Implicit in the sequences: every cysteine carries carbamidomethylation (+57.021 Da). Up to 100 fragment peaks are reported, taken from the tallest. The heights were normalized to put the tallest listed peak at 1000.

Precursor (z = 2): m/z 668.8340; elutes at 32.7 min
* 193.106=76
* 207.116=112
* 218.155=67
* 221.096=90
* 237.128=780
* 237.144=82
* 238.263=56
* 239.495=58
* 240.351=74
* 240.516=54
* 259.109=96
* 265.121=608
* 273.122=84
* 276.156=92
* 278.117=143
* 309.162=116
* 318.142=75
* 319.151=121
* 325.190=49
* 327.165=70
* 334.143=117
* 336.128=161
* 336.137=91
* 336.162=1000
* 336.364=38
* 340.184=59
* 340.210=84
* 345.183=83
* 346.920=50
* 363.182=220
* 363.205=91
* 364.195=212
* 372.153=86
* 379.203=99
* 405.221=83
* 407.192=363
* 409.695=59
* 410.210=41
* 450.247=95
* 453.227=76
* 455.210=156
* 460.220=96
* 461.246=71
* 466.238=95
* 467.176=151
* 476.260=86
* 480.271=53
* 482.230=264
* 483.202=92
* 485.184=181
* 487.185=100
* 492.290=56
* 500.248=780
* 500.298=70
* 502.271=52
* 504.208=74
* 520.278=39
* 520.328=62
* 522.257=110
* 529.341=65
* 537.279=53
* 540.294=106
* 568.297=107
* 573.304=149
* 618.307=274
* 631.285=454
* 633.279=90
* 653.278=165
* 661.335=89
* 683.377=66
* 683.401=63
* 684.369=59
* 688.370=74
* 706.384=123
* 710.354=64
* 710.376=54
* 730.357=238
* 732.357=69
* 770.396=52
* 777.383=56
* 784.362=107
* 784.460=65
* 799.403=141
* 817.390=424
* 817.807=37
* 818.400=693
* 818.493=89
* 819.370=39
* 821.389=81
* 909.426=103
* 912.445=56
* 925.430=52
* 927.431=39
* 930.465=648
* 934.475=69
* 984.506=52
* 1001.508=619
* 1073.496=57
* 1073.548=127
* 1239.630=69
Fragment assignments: 276.16 y2, 363.18 y3, 500.25 y4, 631.29 y5, 730.36 y6, 817.39 y7, 930.47 y8, 1001.51 y9, 618.31 y11++, 265.12 b2, 336.16 b3, 407.19 b4, 520.28 b5, 706.38 b7, 345.18 y3-H2O, 482.23 y4-H2O, 912.45 y8-H2O, 318.14 b3-H2O, 502.27 b5-H2O, 688.37 b7-H2O, 522.26 b10-H2O++, 237.13 a2, 455.21 internal SVMH, 485.18 internal MHSE
Sequence: TYAALSVMHSEK
Probability correct: 0.99
Could also be: none
Modifications: none; Formula: C58H93N15O19S; Calculated mass: 1335.6493 Da; Share of listed intensity explained: 53%; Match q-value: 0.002; Peptide ends: one end was not made by the enzyme; Stretches of unproven order: E11-K12

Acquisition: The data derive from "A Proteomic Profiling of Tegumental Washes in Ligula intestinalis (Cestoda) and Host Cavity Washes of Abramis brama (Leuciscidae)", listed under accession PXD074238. The sample: extract: PBS wash with protease inhibitors. Cleavage enzyme: trypsin. The mass spectrometer was timsTOF Pro.